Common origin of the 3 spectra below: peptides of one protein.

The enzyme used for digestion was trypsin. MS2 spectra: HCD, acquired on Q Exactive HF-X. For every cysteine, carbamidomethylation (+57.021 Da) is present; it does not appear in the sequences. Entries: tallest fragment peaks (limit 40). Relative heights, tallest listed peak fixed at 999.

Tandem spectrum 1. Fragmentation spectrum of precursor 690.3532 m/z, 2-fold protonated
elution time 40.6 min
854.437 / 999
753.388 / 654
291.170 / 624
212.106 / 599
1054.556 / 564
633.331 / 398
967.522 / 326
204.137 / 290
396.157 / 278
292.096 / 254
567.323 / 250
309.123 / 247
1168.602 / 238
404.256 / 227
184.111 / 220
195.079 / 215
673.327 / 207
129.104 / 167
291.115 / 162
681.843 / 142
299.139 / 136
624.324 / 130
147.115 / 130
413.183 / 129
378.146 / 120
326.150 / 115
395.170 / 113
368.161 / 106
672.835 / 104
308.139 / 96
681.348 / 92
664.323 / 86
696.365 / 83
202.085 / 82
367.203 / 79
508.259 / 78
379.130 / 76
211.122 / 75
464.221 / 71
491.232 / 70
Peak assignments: y(1)-H2O+ (129.104); y(1)+ (147.115); a(2)+ (184.111); b(2)-NH3+ (195.079); int. NS (202.085); y(2)+ (204.137); b(2)+ (212.106); y(3)+ (291.170); int. PNS (299.139); b(3)-H2O+ (308.139); b(3)-NH3+ (309.123); b(3)+ (326.150); b(4)-H2O+ (395.170); b(4)-NH3+ (396.157); y(4)+ (404.256); b(4)+ (413.183); b(5)-H2O+ (508.259); y(5)+ (567.323); y(12)-H2O++ (624.324); y(12)++ (633.331); prec-H2O++ (681.348); prec-NH3++ (681.843); y(6)+ (696.365); y(7)+ (753.388); y(8)+ (854.437); y(9)+ (967.522); y(10)+ (1054.556); y(11)+ (1168.602)
Candidate: NPNSLTGEYLSGK
Assignment confidence: 0.99

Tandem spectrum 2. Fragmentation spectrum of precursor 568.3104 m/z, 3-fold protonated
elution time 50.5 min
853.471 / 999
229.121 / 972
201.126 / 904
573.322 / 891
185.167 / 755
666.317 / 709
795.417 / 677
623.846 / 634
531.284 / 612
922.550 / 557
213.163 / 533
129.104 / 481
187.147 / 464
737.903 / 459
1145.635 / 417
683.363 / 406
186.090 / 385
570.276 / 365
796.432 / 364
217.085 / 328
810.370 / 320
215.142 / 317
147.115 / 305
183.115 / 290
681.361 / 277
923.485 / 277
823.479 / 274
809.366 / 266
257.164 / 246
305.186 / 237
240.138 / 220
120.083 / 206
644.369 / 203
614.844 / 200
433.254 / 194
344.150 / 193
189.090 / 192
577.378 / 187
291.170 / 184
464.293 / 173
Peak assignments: imm(F) (120.083); y(1)-H2O+ (129.104); y(1)+ (147.115); int. DT-CO (189.090); a(2)+ (201.126); int. DT (217.085); b(2)+ (229.121); y(3)+ (305.186); int. DLD (344.150); y(5)+ (531.284); y(10)++ (573.322); y(11)-H2O++ (614.844); y(11)++ (623.846); y(6)+ (644.369); y(12)++ (681.361); y(13)++ (737.903); y(14)++ (795.417); y(10)+ (1145.635)
Candidate: IDLDTPFEKLPESAK
Assignment confidence: 0.99

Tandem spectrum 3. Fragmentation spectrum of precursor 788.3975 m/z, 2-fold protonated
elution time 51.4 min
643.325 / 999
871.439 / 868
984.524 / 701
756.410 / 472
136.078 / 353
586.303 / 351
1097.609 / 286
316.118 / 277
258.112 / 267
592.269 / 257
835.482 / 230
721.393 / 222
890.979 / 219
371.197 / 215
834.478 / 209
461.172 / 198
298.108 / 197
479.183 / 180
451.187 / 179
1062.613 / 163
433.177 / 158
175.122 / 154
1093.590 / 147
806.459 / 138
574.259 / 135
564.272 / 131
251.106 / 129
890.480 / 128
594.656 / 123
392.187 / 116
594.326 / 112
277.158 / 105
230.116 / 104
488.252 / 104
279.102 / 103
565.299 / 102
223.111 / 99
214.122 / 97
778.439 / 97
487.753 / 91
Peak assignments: imm(Y) (136.078); y(1)+ (175.122); int. DY-CO (251.106); int. AGE (258.112); int. YL (277.158); int. DY (279.102); b(3)-H2O+ (298.108); b(3)+ (316.118); int. DYL (392.187); a(4)+ (451.187); b(4)-H2O+ (461.172); b(4)+ (479.183); a(5)+ (564.272); b(5)-H2O+ (574.259); y(6)+ (586.303); b(5)+ (592.269); y(7)+ (643.325); y(8)+ (756.410); y(9)+ (871.439); y(10)+ (984.524); y(11)+ (1097.609)
Candidate: EADYLIDIGPGAGER
Assignment confidence: 0.99

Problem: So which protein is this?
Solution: UvrABC system protein A (uvrA, A0A2R7ZYT8, Carnobacterium divergens).

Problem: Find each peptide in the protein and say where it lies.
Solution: IDLDTPFEKLPESAK (330-344), EADYLIDIGPGAGER (553-567), NPNSLTGEYLSGK (583-595).

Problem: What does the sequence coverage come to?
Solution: Covered: 43 of 947 residues = 5%.